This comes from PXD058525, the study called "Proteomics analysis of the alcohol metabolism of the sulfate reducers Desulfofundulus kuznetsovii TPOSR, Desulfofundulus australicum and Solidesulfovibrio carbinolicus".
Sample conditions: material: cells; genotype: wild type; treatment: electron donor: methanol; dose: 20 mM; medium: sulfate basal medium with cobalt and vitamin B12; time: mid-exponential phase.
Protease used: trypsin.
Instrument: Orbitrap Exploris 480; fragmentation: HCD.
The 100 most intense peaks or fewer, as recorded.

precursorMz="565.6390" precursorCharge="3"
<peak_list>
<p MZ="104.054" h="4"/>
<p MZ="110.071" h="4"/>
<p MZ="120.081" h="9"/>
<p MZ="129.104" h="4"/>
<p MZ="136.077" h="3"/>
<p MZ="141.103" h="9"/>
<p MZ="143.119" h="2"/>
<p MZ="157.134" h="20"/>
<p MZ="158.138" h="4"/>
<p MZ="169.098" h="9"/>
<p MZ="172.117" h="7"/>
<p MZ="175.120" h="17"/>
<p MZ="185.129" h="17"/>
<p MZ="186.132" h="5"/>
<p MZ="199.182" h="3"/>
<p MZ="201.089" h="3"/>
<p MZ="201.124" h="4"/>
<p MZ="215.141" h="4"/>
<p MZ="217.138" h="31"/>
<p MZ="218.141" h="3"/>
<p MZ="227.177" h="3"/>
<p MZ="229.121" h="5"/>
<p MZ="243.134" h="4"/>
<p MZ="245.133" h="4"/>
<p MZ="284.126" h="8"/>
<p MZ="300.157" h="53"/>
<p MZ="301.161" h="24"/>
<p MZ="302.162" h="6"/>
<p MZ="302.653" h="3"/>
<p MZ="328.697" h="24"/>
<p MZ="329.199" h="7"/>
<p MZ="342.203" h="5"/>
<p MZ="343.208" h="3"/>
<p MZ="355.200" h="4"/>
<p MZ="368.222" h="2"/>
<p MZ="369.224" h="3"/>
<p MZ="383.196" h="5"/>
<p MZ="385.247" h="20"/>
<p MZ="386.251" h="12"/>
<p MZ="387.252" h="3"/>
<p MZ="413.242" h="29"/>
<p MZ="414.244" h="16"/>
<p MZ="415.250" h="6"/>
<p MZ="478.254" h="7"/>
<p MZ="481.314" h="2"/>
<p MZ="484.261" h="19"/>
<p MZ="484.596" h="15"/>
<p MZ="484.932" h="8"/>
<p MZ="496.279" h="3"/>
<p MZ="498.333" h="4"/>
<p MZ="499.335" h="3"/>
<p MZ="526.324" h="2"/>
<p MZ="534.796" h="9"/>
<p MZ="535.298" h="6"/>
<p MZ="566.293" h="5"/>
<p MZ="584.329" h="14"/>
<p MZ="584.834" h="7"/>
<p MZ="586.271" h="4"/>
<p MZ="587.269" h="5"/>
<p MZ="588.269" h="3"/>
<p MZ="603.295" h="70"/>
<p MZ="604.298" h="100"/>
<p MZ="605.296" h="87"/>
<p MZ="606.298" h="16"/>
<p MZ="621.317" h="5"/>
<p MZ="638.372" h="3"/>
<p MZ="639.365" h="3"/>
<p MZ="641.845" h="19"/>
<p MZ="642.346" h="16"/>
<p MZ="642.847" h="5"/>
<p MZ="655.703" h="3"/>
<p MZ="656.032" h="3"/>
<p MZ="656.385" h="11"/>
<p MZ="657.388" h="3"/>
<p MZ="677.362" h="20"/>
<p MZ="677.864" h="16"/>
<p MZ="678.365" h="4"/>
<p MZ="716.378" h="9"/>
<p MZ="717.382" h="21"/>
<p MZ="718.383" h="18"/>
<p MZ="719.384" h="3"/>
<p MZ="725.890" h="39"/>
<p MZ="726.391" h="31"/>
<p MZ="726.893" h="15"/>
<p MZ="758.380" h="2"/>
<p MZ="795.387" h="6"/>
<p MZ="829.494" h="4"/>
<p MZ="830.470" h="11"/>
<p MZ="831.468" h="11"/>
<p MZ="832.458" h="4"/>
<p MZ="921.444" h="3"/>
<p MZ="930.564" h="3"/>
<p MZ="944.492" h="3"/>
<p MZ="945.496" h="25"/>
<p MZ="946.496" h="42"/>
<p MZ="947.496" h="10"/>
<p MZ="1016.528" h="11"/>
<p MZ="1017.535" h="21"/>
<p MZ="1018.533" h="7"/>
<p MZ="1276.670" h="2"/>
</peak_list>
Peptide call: MIPADVLSPDPLRDR (firm)
Modified residues: none
Formula: C73H123N21O23S
Precursor mass error: +7.7 ppm
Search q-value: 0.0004
From protein: Glycosyltransferase family 2 protein (C3Y92_20005, A0A4P6HQZ3)
Location: 81-95
Peaks accounted for: 175.12 y1+, 656.39 y5+, 328.70 y5++, 478.25 y8++, 534.80 y9++, 584.33 y10++, 641.85 y11++, 677.36 y12++, 725.89 y13++, 484.26 y13+++, 245.13 b2+, 638.37 y5-H2O+, 639.37 y5-NH3+, 717.38 y13-NH3++, 217.14 a2+, 284.13 internal PAD, 383.20 internal PADV, 496.28 internal PADVL, 104.05 imm M, 218.14 a2+ isotope, 329.20 y5++ isotope, 484.60 y13+++ isotope, 484.93 y13+++ 2nd isotope, 535.30 y9++ isotope, 584.83 y10++ isotope, 642.35 y11++ isotope, 642.85 y11++ 2nd isotope, 657.39 y5+ isotope, 677.86 y12++ isotope, 678.37 y12++ 2nd isotope, 726.39 y13++ isotope, 726.89 y13++ 2nd isotope
Looks chimeric with: IADLIPAMER [z=2] - 185.13 b2+, 300.16 b3+, 413.24 b4+, 526.32 b5+, 603.30 y5+, 716.38 y6+, 944.49 y8+